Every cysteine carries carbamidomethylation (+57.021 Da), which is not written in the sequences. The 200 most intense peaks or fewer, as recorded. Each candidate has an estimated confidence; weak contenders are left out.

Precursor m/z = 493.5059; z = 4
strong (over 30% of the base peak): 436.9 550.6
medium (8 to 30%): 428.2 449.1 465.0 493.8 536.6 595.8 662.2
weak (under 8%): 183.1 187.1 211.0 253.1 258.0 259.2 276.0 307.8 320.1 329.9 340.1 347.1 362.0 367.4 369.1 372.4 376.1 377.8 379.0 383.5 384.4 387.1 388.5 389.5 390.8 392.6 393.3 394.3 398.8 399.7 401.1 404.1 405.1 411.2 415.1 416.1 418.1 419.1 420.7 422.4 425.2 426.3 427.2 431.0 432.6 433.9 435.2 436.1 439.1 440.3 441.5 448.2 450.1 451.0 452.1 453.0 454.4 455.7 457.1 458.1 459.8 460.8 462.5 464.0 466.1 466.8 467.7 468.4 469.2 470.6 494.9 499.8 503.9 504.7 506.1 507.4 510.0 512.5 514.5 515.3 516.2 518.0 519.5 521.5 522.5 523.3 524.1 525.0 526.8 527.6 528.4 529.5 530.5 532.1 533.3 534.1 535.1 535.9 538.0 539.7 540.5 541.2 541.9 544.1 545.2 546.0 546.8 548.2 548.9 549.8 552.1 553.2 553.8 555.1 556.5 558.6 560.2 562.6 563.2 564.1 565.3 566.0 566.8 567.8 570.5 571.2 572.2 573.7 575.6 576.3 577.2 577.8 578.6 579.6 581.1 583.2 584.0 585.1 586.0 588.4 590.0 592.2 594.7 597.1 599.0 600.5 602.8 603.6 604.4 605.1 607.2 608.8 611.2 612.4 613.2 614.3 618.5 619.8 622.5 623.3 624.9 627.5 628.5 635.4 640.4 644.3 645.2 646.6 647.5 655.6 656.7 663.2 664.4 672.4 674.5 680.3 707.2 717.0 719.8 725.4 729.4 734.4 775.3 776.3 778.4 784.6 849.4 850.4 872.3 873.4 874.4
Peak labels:
533.3: y4
662.2: y5
872.3: y7
436.9: y7 2+
595.8: y15 3+
452.1: b4
849.4: b8
550.6: b10 2+
663.2: y5 isotope
850.4: b8 isotope
873.4: y7 isotope
Top candidate: DAQHARVAHIPIEEKQE
Estimated confidence: confident
PTMs: none; Calculated mass: 1969.9970 Da; Mass error: -1.3 ppm; Explained intensity: 31%; Organism: Schizosaccharomyces pombe; Precursor neutral mass: 1969.994 Da

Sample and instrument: The sample was prepared from Schizosaccharomyces pombe OY26. Sample details: strain: oy26; material: whole cell lysate; extract: in-gel digest with AspN. Cleaved with Asp-N. Which instrument and fragmentation? LTQ Orbitrap Elite and CID. Fragments were measured at unit resolution, so match them within 0.5 m/z.